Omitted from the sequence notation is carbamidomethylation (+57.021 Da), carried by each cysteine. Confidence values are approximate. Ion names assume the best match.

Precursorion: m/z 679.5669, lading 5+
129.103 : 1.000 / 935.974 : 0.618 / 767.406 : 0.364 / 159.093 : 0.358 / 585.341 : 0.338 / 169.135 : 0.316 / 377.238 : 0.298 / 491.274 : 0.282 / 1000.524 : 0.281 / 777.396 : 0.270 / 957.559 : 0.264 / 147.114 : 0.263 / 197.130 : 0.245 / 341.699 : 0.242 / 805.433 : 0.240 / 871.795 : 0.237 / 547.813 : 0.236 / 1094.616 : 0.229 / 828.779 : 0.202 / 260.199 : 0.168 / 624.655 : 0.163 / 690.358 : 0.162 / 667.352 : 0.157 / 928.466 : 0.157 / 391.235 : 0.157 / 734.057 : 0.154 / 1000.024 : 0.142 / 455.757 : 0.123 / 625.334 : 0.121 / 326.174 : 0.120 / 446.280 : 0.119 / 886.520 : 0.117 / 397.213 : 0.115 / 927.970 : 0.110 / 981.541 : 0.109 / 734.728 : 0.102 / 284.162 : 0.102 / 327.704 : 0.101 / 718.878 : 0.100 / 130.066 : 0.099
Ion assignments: 147.114 = y1, 260.199 = y2, 446.280 = y3, 886.520 = y7, 957.559 = y8, 935.974 = y15++, 1000.024 = y16++, 828.779 = y21+++, 871.795 = y22+++, 585.341 = b5, 341.699 = b6++, 391.235 = b7++, 455.757 = b8++, 981.541 = b9, 491.274 = b9++, 547.813 = b10++, 767.406 = b20+++, 129.103 = y1-H2O, 169.135 = internal VP-CO, 197.130 = internal VP, 326.174 = internal PVE, 397.213 = internal PVEA, 159.093 = Imm-W, 1000.524 = y16++ 13C
Peptide call: KNKDVPVEALTTVKPYCNEIHAQAQLWLK
Confidence: very strong
Chemical formula: C153H245N41O44S | Theoretical neutral mass: 3392.7915 Da | Precursor mass error: +2.0 ppm | Explained intensity: 71% | Backbone bonds with an ion: 14 of 28 | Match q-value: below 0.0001 | Measured neutral mass: 3392.798 Da

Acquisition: The proteins were cleaved with trypsin. Tandem mass spectra were obtained on Orbitrap Exploris 480 by means of HCD fragmentation.